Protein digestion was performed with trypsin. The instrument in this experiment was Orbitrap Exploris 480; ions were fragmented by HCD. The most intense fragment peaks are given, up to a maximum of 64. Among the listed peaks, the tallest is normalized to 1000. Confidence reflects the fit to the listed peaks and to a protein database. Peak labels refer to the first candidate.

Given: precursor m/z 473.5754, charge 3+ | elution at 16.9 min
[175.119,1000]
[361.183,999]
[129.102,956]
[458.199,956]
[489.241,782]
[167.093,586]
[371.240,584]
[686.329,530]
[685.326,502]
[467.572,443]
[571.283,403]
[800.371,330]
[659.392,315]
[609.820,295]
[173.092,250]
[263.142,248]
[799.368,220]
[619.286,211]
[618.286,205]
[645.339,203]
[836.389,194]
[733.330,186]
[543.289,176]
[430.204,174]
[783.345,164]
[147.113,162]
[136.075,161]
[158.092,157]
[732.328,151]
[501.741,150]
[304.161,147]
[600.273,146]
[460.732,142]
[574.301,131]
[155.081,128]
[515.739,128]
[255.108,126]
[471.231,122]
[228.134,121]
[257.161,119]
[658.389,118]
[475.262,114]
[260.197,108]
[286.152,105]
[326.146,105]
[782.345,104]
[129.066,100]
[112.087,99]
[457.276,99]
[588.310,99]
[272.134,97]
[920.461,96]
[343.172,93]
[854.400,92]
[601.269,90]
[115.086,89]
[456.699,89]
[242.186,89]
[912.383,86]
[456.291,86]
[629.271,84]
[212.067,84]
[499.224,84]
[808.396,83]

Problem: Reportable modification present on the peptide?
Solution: Yes, it has carbamidomethylation on H9.

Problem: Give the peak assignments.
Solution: 175.119 -> y1 +R, 371.240 -> y3 +PV, 920.461 -> y7, 460.732 -> y7++, 574.301 -> y9++ +AR, 609.820 -> y10++ +A, 645.339 -> y11++ +A, 854.400 -> b8, 158.092 -> y1-NH3, 257.161 -> y2-NH3, 836.389 -> b8-H2O, 515.739 -> b9-H2O++, 173.092 -> a2, 467.572 -> precursor-H2O+++, 112.087 -> immonium R-NH3

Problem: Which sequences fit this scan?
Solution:
1. EAAARPEEH[Carbamidomethyl]PVR - 90%